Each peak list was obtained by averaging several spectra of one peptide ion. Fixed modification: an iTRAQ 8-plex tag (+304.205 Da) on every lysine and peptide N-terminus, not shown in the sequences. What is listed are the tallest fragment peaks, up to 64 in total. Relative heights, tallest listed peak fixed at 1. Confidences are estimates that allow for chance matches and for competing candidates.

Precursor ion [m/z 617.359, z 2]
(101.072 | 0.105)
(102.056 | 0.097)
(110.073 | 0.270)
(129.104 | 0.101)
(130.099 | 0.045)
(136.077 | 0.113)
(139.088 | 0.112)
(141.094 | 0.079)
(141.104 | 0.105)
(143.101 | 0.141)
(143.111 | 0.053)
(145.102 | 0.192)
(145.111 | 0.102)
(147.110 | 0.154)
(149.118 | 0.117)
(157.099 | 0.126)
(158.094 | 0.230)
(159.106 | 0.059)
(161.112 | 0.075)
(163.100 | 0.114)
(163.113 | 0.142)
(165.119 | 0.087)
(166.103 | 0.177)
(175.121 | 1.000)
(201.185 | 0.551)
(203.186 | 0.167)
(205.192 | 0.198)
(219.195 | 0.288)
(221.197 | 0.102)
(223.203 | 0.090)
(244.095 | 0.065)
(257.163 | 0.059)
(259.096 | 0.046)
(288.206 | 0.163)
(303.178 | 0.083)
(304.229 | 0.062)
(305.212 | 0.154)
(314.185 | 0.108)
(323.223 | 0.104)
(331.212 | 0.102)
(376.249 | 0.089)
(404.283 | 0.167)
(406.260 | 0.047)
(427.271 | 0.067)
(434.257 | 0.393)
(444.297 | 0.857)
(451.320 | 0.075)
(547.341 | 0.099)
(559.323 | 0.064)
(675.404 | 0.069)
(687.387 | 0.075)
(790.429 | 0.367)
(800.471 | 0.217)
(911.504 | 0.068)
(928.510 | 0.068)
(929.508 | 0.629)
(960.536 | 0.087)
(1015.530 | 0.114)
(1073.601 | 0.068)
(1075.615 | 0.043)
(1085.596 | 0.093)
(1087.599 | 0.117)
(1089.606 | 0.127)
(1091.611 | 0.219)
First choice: ELQDIGVR
Conf.: 99%
Could also be: none in contention
Cleavages seen: 7 of 7
Protein: Chromosome partition protein MukB (mukB, P22523)
Position in protein: 1041-1048
Order not shown by the fragments: none
Ions assigned: 175.121: y1, 331.212: y3, 444.297: y4, 559.323: y5, 687.387: y6, 800.471: y7, 434.257: b1, 547.341: b2, 675.404: b3, 790.429: b4, 960.536: b6, 158.094: y1-NH3, 257.163: y2-NH3, 314.185: y3-NH3, 427.271: y4-NH3, 406.260: a1, 101.072: Q immonium, 102.056: E immonium, 305.212: whole tag

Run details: organism=Escherichia coli. Fragmentation used: HCD.